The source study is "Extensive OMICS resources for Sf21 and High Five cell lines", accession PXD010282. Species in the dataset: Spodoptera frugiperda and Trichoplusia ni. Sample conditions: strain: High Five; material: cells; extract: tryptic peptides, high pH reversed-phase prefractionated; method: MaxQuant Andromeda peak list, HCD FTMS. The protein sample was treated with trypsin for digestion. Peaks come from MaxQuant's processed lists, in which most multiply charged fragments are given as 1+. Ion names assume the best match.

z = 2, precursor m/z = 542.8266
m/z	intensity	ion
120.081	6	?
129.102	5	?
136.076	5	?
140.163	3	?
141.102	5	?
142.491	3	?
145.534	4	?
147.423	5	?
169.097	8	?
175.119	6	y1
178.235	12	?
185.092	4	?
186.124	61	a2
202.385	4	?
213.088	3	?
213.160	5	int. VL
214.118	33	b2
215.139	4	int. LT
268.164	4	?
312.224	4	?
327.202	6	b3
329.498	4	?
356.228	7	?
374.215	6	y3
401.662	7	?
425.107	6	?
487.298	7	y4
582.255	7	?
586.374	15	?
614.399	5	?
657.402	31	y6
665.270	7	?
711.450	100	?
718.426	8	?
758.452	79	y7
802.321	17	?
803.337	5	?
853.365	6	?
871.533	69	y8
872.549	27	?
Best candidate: NVLTAVLAQR
Match confidence: 99%
Mods: none
Formula: C47H85N15O14
Mass error: -1.3 ppm
Explained intensity: 51%
Protein: Transcriptional adapter 1-like (LOC113507697, A0A7E5WZW8)
Species: Trichoplusia ni
Observed mass: 1083.639 Da